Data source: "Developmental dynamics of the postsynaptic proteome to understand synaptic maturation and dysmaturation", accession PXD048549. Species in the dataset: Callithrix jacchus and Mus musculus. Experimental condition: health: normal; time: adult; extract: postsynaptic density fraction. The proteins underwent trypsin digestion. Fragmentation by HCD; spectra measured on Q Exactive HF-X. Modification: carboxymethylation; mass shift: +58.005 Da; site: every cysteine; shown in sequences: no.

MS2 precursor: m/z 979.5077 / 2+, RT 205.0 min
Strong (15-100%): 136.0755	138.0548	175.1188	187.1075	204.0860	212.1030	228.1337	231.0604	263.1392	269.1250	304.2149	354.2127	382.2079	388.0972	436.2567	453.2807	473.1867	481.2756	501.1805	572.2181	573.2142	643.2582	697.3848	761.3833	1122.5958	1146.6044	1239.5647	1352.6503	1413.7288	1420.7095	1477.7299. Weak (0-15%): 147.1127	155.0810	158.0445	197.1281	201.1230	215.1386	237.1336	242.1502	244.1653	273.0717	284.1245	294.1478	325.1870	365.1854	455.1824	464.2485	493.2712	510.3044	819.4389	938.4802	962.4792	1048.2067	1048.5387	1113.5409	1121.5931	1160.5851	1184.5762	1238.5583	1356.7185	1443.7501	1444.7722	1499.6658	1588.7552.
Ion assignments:
147.1127: y1
294.1478: y2
365.1854: y3
761.3833: y7
1160.5851: y11
1420.7095: y13
1477.7299: y14
155.0810: b2
269.1250: b3
382.2079: b4
481.2756: b5
697.3848: y7-CH4SO
1356.7185: y13-CH4SO
1413.7288: y14-CH4SO
464.2485: b5-NH3
354.2127: a4
453.2807: a5
325.1870: PNI internal
136.0755: imm. Y
Sequence: GPNIVGPYGTLQPIADAM(+15.99)K
Probability correct: 0.99
Modifications: oxidation on M18
Precursor error: +1.5 ppm
From protein: NADH-ubiquinone oxidoreductase chain 1 (ND1, E1CJA9)
Taxon: Callithrix jacchus
Precursor neutral mass: 1957.001 Da